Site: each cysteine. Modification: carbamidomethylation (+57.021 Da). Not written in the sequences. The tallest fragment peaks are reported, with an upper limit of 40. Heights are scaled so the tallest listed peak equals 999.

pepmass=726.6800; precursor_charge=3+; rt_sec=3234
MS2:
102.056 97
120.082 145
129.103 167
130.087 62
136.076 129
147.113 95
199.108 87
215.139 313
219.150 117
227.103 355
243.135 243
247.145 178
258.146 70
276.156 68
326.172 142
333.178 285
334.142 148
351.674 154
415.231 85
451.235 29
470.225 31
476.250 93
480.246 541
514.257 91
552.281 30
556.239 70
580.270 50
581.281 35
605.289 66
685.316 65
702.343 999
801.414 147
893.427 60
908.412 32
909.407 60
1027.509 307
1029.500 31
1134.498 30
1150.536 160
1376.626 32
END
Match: LEETKEYQEPEVPESNQK as its M+1 isotope [good]
Monoisotopic mass: 2176.0172 Da | Matched intensity: 68% | Cleavages seen: 8 of 17 | Observed mass: 2177.018 Da (M+1 peak) | Order taken from the database: L1-E2, E3-Y7, Q8-E9, P10-E11, S15-Q17
Ion assignments: 102.056 [imm E]; 129.103 [y1-H2O]; 130.087 [y1-NH3]; 136.076 [imm Y]; 147.113 [y1]; 199.108 [int. EP-CO]; 215.139 [a2]; 227.103 [int. EP]; 243.135 [b2]; 258.146 [y2-NH3]; 326.172 [int. PEV]; 351.674 [y6^2]; 476.250 [y4]; 514.257 [y9^2]; 556.239 [int. PESNQ]; 605.289 [y5]; 685.316 [y6-NH3]; 702.343 [y6]; 801.414 [y7]; 893.427 [b7]; 1027.509 [y9]; 1150.536 [b9]; 1376.626 [b11]

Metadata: The material is from Homo sapiens. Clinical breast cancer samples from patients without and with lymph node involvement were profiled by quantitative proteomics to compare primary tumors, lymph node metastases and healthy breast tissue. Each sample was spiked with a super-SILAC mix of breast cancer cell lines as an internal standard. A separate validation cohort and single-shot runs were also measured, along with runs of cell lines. Experimental condition: material: cell line. The sample was digested using trypsin. Fragmentation | HCD.